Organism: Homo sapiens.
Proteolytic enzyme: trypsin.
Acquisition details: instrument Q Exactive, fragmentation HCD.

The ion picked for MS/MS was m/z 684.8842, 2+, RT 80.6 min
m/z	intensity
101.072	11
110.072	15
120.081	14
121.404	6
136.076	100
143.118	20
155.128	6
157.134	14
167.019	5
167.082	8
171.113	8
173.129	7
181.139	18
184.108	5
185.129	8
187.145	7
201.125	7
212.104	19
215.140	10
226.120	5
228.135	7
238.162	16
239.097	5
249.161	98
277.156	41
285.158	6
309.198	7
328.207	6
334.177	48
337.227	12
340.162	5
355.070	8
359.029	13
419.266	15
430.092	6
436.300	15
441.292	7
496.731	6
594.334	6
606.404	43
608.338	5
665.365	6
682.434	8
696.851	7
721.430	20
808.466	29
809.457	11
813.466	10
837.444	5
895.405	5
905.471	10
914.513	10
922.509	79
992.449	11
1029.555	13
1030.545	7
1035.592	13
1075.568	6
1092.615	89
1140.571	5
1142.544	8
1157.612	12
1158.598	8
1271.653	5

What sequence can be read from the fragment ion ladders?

Precursor m/z = 684.8842, charge = 2+, neutral mass = 1367.754 Da.

y series, read from the C-terminus, starting from water plus a proton (19.018):
y1 181.139: +162.121 = R(+6.02)
y2 238.162: +57.023 = G
y3 337.227: +99.065 = V
y4 436.300: +99.073 = V
y6 606.404: +170.104 = a gap that could be A + V, or G + L/I
y7 721.430: +115.026 = D
y8 808.466: +87.036 = S
y9 922.509: +114.043 = N
y10 1035.592: +113.083 = L/I
y11 1092.615: +57.023 = G
Last y -> MH+ (whole peptide): 276.15 = a gap that could be L/I + Y

b fragments, read from the N-terminus, starting with one proton (1.007):
b2 277.156: +276.149 = a gap that could be L/I + Y
b3 334.177: +57.021 = G

These steps get as far as [gap 276.149]GLNSD[gap 170.104]VVGR(+6.02), leaving the gaps open. Any L could be I.

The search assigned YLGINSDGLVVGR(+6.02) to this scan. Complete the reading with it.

276.149 Da is YL, whose residues add up to 276.147.
170.104 Da is GL, whose residues add up to 170.106.
Total: 1367.750 Da calculated, 1367.754 Da from the precursor.

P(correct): 0.99
Annotated peaks:
- 136.076: Imm-Y
- 249.161: a2+
- 1092.615: y11+
- 922.509: y9+
- 334.177: b3+
- 606.404: y6+
- 277.156: b2+
- 808.466: y8+
- 143.118: internal LG-CO
- 721.430: y7+
- 181.139: y1+
- 238.162: y2+
- 436.300: y4+
- 1035.592: y10+
- 337.227: y3+
- 171.113: internal LG
- 228.135: internal IN
- 285.158: internal GIN